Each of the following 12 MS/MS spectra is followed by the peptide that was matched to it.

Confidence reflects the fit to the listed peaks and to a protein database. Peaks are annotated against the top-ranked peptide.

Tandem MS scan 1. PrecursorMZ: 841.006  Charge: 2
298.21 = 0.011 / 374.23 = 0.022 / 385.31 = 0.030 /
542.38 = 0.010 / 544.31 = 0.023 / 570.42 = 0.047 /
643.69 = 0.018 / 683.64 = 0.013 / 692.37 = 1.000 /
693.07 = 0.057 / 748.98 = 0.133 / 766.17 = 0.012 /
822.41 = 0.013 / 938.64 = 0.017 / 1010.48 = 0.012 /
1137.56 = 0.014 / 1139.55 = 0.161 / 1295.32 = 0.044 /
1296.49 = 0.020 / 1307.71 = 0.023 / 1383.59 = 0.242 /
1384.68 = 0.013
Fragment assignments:
ion	m/z
y3+	374.23
y5+	544.31
y11+	1139.55
y11++	570.42
y13+	1383.59
y13++	692.37
y14++	748.98
b3+	298.21
b5+	542.38
b11+	1137.56
b13+	1307.71
b8-H2O+	822.41
y13+ M+1	1384.68
Match: AIIPFPSNALLGINLK (confidence 0.90)
Formula: C80H133N19O20 | Explained intensity: 88% | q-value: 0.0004 | Protein's organism: Oryza sativa | Order not shown by the fragments: A1-I2, P4-F5, P6-L11, G12-I13, N14-K16

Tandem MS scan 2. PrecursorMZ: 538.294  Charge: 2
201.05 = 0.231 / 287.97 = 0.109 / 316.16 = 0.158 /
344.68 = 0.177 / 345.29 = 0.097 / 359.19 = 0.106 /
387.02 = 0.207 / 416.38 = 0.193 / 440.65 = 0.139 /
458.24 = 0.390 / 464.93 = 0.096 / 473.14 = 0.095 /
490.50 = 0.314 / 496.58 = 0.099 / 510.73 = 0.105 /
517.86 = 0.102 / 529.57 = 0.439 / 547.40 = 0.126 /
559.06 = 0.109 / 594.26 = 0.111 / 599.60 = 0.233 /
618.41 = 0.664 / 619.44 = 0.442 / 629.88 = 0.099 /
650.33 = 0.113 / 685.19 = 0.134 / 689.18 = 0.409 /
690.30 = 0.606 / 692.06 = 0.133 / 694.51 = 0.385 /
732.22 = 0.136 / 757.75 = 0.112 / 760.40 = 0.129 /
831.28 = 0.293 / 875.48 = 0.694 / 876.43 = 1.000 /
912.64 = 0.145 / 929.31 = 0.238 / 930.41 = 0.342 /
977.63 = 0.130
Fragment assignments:
ion	m/z
y3+	345.29
y4+	416.38
y5+	547.40
y6+	618.41
y7+	689.18
y8+	760.40
y9+	875.48
b2+	201.05
b3+	316.16
b4+	387.02
b5+	458.24
b10+	929.31
a3+	287.97
a4+	359.19
precursor-H2O++	529.57
Match: VTDAAAMAVVK (confidence 0.99)
Formula: C46H82N12O15S | Explained intensity: 43% | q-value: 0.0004 | Order not shown by the fragments: V1-T2

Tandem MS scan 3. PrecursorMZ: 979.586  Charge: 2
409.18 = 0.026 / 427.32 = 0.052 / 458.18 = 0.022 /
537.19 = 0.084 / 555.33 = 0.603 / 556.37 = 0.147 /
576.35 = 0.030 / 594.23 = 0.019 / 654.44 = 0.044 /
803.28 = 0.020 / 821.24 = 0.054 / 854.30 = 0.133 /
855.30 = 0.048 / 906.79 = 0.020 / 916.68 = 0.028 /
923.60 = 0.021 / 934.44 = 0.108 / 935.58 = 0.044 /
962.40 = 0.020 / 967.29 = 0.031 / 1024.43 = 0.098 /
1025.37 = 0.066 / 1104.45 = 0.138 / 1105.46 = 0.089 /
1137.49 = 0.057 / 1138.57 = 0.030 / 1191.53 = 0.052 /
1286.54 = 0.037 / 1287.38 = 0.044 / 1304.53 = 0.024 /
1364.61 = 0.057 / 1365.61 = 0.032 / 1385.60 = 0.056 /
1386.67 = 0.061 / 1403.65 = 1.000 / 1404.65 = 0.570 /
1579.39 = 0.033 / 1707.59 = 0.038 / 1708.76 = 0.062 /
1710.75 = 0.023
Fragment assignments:
ion	m/z
y4+	458.18
y5+	555.33
y6+	654.44
y8+	854.30
y9+	967.29
y10+	1024.43
y11+	1137.49
y13+	1364.61
b5+	594.23
b7+	821.24
b8+	934.44
b10+	1104.45
b11+	1191.53
b12+	1304.53
b13+	1403.65
b16+	1710.75
y5-H2O+	537.19
b7-H2O+	803.28
b12-H2O+	1286.54
b13-H2O+	1385.60
b13-NH3+	1386.67
y5+ M+1	556.37
y8+ M+1	855.30
b8+ M+1	935.58
y10+ M+1	1025.37
b10+ M+1	1105.46
y11+ M+1	1138.57
y13+ M+1	1365.61
b13+ M+1	1404.65
Match: HLETINLLGISLVPPITK (confidence 0.99)
Formula: C91H156N22O25 | Explained intensity: 91% | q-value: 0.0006 | Protein's organism: Oryza sativa | Order not shown by the fragments: H1-I5, N6-L7, P15-I16, T17-K18

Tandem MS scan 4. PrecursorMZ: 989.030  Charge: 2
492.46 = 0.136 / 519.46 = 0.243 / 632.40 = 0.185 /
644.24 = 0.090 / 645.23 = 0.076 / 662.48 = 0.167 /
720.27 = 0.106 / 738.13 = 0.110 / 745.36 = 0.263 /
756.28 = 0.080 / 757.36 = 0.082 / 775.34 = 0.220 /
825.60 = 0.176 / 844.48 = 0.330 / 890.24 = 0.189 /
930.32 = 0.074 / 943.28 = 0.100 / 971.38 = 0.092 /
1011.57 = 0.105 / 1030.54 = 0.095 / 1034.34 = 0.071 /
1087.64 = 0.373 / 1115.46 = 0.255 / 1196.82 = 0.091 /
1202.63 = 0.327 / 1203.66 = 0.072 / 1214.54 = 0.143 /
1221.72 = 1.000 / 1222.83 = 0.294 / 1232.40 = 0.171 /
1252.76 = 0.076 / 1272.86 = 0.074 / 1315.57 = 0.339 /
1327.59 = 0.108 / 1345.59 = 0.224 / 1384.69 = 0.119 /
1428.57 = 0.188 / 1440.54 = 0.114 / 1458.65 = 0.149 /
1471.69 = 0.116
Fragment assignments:
ion	m/z
y6+	632.40
y7+	745.36
y8+	844.48
y9+	943.28
y10+	1030.54
y11+	1087.64
y12+	1202.63
y13+	1315.57
y14+	1428.57
b6+	662.48
b7+	775.34
b8+	890.24
b10+	1034.34
b12+	1232.40
b13+	1345.59
b14+	1458.65
b6-H2O+	644.24
b7-H2O+	757.36
b9-NH3+	930.32
b11-H2O+	1115.46
b12-H2O+	1214.54
b13-H2O+	1327.59
y12+ M+1	1203.66
Match: SGYIQLLDGSVVLLDEGAK (confidence 0.99)
Formula: C88H145N21O30 | Explained intensity: 58% | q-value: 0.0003 | Order not shown by the fragments: S1-Q5, D15-K19

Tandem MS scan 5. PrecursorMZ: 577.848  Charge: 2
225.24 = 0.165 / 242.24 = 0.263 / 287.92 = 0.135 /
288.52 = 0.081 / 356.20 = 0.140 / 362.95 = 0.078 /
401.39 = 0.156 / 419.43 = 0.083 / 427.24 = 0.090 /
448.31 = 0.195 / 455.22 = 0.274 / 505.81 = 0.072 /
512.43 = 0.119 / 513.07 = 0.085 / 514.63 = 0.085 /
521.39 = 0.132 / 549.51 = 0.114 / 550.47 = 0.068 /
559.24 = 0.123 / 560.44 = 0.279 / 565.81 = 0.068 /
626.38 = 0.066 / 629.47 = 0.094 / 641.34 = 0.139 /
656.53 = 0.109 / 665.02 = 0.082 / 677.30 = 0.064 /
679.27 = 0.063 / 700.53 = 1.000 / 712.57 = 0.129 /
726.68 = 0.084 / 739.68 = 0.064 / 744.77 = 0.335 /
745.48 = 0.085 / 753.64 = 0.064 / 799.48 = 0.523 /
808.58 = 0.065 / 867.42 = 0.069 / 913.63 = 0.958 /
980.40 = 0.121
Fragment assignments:
ion	m/z
y3+	401.39
y4+	514.63
y5+	629.47
y6+	700.53
y7+	799.48
y8+	913.63
y9++	521.39
b2+	242.24
b3+	356.20
b4+	455.22
b6+	641.34
b8+	867.42
b9+	980.40
b2-NH3+	225.24
a4+	427.24
Match: IQNVADIILR (confidence 0.99)
Formula: C51H91N15O15 | Explained intensity: 61% | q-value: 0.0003 | Order not shown by the fragments: none

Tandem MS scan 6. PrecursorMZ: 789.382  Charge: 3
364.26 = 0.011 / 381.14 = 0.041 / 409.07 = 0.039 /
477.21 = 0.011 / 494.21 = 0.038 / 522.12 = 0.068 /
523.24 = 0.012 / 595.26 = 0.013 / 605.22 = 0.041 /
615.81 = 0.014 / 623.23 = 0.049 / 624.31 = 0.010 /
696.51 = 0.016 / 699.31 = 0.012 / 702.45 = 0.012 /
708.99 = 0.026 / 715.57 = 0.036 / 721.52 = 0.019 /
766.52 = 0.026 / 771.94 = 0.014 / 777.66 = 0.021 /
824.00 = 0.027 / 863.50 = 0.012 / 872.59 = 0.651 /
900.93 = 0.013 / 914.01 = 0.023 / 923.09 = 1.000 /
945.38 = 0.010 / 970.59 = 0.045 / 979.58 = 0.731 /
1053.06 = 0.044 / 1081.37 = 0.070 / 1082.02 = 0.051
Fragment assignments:
ion	m/z
y13++	708.99
y14++	766.52
y15++	824.00
y16++	872.59
y17++	923.09
y18++	979.58
y19++	1053.06
y20++	1081.37
b4+	409.07
b5+	522.12
b6+	623.23
y17-H2O++	914.01
y18-H2O++	970.59
b6-H2O+	605.22
a4+	381.14
a5+	494.21
b5+ M+1	523.24
b6+ M+1	624.31
Match: GFGFITPDDGGEDLFVHQSSLK (confidence 0.90)
Formula: C107H156N26O35 | Explained intensity: 92% | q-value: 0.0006 | Order not shown by the fragments: G1-F2, G10-K22

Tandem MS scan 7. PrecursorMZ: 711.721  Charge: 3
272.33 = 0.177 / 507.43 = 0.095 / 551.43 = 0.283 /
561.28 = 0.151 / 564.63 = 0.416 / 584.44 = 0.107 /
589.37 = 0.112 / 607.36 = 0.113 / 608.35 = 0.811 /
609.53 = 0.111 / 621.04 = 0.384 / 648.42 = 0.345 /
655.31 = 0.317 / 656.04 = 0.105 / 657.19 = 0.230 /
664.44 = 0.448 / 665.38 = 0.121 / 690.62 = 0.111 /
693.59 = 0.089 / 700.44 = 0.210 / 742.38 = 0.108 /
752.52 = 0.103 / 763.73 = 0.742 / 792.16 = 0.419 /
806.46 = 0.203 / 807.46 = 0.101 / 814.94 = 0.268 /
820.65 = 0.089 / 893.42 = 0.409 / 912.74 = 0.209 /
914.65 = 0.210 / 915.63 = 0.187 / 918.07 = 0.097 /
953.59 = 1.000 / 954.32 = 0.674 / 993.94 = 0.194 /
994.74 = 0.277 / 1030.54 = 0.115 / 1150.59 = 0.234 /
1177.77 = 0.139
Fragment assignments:
ion	m/z
y5+	551.43
y6+	608.35
y8+	806.46
y9+	893.42
y16++	918.07
y17++	953.59
b5+	584.44
b9++	564.63
b10++	621.04
b11++	664.44
b13++	763.73
b14++	792.16
b15++	820.65
b17++	912.74
b18++	993.94
b11-H2O++	655.31
y6+ M+1	609.53
y8+ M+1	807.46
Match: VQAERPPWYISVVGGALYK (confidence 0.99)
Formula: C101H153N25O26 | Explained intensity: 60% | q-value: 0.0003 | Protein's organism: Oryza sativa | Order not shown by the fragments: V1-Q2, E4-R5, P6-Y9, A16-L17

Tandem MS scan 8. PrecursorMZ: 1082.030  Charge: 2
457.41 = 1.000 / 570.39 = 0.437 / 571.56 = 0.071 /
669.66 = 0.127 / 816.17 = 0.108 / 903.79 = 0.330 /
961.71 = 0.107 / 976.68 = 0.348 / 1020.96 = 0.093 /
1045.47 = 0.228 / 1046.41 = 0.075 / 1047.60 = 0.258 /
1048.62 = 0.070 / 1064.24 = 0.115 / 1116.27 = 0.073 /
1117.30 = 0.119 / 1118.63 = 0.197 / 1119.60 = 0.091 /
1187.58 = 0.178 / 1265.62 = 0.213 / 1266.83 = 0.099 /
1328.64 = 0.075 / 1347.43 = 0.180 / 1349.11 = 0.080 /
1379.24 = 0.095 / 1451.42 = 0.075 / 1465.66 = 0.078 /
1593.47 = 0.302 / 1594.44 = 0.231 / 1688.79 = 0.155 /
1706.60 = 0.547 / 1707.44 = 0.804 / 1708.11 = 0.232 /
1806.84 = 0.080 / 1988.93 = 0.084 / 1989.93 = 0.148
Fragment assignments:
ion	m/z
y4+	457.41
y5+	570.39
y6+	669.66
y8+	976.68
y9+	1047.60
y10+	1118.63
y11+	1265.62
y17++	903.79
b10+	1045.47
b11+	1116.27
b12+	1187.58
b13+	1347.43
b15+	1593.47
b16+	1706.60
b19+	1988.93
b16-H2O+	1688.79
y5+ M+1	571.56
b10+ M+1	1046.41
y9+ M+1	1048.62
y10+ M+1	1119.60
b15+ M+1	1594.44
Match: LEDPASGDLFAAC(+57.02)FVLPGQR (confidence 0.99)
Formula: C96H147N25O30S | Explained intensity: 69% | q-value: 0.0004 | Protein's organism: Oryza sativa | Order not shown by the fragments: L1-D3, P4-L9, P17-Q19

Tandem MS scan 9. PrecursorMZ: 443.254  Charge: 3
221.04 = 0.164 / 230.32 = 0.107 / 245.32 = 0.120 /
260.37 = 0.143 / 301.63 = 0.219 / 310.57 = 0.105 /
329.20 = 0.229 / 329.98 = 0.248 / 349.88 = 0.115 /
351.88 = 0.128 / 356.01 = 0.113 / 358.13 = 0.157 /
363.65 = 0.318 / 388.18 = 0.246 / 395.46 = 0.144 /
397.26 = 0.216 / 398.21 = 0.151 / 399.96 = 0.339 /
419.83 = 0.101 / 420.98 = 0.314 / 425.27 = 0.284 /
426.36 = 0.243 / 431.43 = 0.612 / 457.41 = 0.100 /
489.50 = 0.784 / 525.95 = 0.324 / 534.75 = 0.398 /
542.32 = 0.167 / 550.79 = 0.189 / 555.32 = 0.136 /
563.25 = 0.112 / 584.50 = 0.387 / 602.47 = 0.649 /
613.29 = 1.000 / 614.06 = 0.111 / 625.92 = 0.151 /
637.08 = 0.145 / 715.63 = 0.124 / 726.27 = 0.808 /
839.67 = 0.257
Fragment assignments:
ion	m/z
y2+	260.37
y3+	388.18
y4+	489.50
y4++	245.32
y5+	602.47
y6+	715.63
b5+	542.32
b6+	613.29
b7+	726.27
b7++	363.65
b8+	839.67
b10++	534.75
b10-H2O++	525.95
Match: LPSDEALLTQIK (confidence 0.99)
Formula: C59H102N14O20 | Explained intensity: 50% | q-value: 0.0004 | Order not shown by the fragments: L1-E5, I11-K12

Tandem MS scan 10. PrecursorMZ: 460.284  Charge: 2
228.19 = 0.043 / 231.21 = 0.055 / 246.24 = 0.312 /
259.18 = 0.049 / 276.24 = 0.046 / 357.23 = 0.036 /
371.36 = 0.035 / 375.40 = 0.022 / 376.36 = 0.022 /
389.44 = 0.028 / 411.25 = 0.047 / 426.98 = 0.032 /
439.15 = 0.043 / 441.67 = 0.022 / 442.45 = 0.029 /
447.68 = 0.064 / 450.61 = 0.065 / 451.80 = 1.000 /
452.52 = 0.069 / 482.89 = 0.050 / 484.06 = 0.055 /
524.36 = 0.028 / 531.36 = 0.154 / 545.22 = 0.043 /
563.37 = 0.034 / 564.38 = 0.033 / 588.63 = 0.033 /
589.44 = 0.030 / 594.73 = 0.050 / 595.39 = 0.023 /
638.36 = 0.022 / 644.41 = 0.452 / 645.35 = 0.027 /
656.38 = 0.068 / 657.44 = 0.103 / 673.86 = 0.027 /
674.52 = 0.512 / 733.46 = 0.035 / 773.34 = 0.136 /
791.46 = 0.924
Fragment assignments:
ion	m/z
y2+	246.24
y3+	375.40
y5+	531.36
y6+	644.41
y7+	791.46
b2+	276.24
b6+	674.52
b7+	773.34
y2-H2O+	228.19
y3-H2O+	357.23
b2-NH3+	259.18
b3-H2O+	371.36
b6-H2O+	656.38
b6-NH3+	657.44
y6+ M+1	645.35
Match: KFLGVEVK (confidence 0.99)
Formula: C44H74N10O11 | Explained intensity: 60% | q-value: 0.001 | Order not shown by the fragments: G4-V5

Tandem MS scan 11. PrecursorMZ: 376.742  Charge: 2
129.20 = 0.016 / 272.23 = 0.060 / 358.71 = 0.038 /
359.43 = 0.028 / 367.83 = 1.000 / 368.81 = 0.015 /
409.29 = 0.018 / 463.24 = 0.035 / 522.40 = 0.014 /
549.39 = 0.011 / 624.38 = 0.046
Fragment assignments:
ion	m/z
y6+	624.38
precursor-H2O++	367.83
Match: KGLIHGK (confidence 0.90)
Formula: C34H61N11O8 | Explained intensity: 82% | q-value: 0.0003 | Order not shown by the fragments: G2-K7

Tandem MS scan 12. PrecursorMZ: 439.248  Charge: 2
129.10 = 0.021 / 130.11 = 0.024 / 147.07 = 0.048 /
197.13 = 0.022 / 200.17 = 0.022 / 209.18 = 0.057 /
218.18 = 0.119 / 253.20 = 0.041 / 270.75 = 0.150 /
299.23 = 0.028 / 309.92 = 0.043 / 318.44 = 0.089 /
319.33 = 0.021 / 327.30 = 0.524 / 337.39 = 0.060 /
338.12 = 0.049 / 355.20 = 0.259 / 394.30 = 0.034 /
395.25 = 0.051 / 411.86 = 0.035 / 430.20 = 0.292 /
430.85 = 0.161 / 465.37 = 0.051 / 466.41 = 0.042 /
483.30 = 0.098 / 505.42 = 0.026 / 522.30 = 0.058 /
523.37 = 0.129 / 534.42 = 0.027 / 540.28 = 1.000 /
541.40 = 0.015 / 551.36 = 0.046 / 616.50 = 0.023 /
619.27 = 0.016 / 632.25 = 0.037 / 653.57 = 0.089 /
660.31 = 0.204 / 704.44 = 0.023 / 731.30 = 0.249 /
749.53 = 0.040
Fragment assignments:
ion	m/z
y1+	147.07
y2+	218.18
y3+	355.20
y4+	483.30
y5+	540.28
y5++	270.75
y6++	327.30
b4+	395.25
b5+	523.37
b6+	660.31
b7+	731.30
y1-H2O+	129.10
y1-NH3+	130.11
y2-H2O+	200.17
y5-H2O+	522.30
a2+	197.13
precursor-H2O++	430.20
y5+ M+1	541.40
Match: (-17.03)-QLLGQHAK (confidence 0.99)
Formula: C39H64N12O11 | Explained intensity: 76% | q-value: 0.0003 | Protein's organism: Oryza sativa | Order not shown by the fragments: Q1-L2

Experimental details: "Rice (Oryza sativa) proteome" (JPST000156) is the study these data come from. Sample species: Oryza sativa. Tryptic digests of cultured rice cell proteins, optionally fractionated by SCX or IEF; nanoLC-MS/MS on an LTQ Orbitrap hybrid ion trap-orbitrap. Digestion: trypsin. Acquisition was done on LTQ Orbitrap. Expect fragment mass errors of up to 0.5 m/z.